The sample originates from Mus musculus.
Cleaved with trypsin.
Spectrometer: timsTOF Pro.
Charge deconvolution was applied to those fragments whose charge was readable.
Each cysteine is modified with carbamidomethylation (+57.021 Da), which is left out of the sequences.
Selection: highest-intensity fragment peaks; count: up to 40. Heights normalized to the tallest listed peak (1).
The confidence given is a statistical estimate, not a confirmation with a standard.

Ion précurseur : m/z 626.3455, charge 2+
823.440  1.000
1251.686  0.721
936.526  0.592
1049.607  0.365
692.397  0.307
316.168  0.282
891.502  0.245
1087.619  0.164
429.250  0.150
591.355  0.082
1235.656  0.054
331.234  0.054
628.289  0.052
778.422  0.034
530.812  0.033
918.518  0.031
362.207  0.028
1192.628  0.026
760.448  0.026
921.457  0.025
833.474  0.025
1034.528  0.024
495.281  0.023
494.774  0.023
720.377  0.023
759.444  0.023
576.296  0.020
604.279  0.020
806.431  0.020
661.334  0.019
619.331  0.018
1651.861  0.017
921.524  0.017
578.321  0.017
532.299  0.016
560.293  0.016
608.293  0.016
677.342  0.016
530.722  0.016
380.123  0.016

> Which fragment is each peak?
{"331.234": "y(3) +LAK", "591.355": "y(5) +M(ox)L", "692.397": "y(6) +T", "823.440": "y(7) +M", "936.526": "y(8) +I", "1049.607": "y(9) +L", "316.168": "b(3) +AML", "429.250": "b(4) +I", "560.293": "b(5) +M", "661.334": "b(6) +T", "921.457": "b(8) +M(ox)L", "1034.528": "b(9) +L", "759.444": "y(7)-CH4SO", "918.518": "y(8)-H2O", "532.299": "a(5)", "1251.686": "precursor"}

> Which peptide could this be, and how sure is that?
AMLIMTM(ox)LLAK
How sure: very high